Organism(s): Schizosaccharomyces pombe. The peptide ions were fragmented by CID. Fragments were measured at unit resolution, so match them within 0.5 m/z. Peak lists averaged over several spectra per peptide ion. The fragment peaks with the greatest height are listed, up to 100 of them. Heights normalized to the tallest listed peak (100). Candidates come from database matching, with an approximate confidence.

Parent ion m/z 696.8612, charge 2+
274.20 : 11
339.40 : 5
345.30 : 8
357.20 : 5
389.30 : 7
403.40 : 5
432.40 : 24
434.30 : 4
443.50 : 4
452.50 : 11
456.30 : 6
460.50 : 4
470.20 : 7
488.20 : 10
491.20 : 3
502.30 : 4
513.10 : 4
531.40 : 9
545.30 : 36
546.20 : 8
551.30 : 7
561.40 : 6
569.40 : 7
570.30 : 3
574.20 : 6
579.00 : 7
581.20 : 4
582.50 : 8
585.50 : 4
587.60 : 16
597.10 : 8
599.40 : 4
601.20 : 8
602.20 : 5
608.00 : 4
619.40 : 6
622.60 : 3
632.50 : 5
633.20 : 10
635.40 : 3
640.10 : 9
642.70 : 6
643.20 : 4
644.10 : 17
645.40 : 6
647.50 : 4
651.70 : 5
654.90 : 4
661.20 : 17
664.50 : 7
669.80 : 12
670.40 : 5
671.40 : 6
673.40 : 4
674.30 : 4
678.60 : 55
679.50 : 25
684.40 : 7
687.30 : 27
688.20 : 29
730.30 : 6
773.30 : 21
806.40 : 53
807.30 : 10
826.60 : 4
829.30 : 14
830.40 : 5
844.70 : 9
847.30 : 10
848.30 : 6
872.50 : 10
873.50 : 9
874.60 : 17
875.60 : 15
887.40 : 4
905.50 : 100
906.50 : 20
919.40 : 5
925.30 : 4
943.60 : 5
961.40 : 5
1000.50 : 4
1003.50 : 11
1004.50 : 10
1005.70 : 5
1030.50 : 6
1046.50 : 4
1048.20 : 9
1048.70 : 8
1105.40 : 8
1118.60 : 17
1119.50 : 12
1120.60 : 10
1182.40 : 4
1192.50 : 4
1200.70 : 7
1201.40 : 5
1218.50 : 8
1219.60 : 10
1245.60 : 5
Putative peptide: ISSTVVDC(cam)VSAVR (99%)
Molecular formula: C57H101N17O21S
Bond coverage: 8 of 12
Protein match: MAP kinase kinase kinase wis4 (wis4, O14299)
Residues whose order the peaks leave open: I1-T4, D7-C8
Interpreted peaks: 274.20 y2 | 345.30 y3 | 389.30 b4 | 432.40 y4 | 470.20 b5-H2O | 488.20 b5 | 531.40 y5 | 569.40 b6-H2O | 570.30 b6-H2O 13C | 673.40 y6-H2O | 684.40 b7-H2O | 688.20 parent-H2O++ | 806.40 y7 | 807.30 y7 13C | 887.40 y8-H2O | 905.50 y8 | 906.50 y8 13C | 961.40 b9 | 1004.50 y9 | 1030.50 b10-H2O | 1200.70 b12-H2O | 1218.50 b12